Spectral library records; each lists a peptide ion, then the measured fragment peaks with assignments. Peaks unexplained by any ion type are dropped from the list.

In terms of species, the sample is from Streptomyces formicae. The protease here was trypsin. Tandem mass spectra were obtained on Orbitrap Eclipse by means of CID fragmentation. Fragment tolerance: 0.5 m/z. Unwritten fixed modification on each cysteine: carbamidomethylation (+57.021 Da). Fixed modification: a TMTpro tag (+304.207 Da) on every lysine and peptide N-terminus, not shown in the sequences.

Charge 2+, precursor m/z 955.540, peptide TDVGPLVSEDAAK
<peaks>
406.3;114 b1
451.3;417 y1
521.2;850 b2
592.4;48 a3
593.4;537 y3
620.4;550 b3
677.4;228 b4
708.3;119 y4
837.3;92 y5
887.5;395 b6
888.6;57 b6 iso1
906.5;48 y6-H2O
924.5;890 y6
925.4;76 y6 iso1
946.5;146 precursor-H2O^2
958.5;65 a7
986.6;782 b7
1023.5;278 y7
1055.6;82 b8-H2O
1073.6;105 b8
1202.8;100 b9
1233.6;557 y9
1234.7;62 y9 iso1
1272.6;56 y10-H2O
1290.7;976 y10
1291.7;198 y10 iso1
1317.7;1000 b10
1318.6;112 b10 iso1
1388.7;300 b11
1389.8;932 y11
1390.8;134 y11 iso1
1459.7;578 b12
1460.8;100 b12 iso1
1504.8;236 y12
1505.9;60 y12 iso1
</peaks>
Confidence in the match: 0.99